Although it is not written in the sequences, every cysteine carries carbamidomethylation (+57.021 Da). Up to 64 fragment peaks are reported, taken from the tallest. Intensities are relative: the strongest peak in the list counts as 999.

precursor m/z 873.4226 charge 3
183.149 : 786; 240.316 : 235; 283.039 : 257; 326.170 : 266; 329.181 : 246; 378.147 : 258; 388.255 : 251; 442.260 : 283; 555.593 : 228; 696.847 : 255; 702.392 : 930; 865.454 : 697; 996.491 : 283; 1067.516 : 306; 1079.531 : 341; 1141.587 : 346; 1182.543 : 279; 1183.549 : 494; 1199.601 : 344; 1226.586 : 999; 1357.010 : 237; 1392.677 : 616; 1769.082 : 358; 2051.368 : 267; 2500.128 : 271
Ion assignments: 388.255 -> y3 | 1067.516 -> y8 | 1182.543 -> y9 | 1392.677 -> y11 | 696.847 -> y11^2 | 702.392 -> b6 | 865.454 -> b7 | 996.491 -> b8 | 1226.586 -> b10 | 1079.531 -> b9-H2O | 326.170 -> internal-PID
Proposed sequence: RGFEVLYMTEPIDEYCVQQLK
Assignment confidence: highly likely
Modified residues: only the fixed ones
Elemental formula: C117H180N28O36S2
Calculated mass: 2617.2556 Da
Mass error: -3.7 ppm
Intensity explained: 53%
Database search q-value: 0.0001
Stretches of unproven order: R1-L6, T9-E10, P11-I12, E14-Q18, Q19-K21

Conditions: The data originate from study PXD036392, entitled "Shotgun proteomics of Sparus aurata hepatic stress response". The sample derives from Sparus aurata. Recorded for this sample: material: liver; trial: net handling; time: 45 days. The proteins had been digested by trypsin. The instrument was Q Exactive.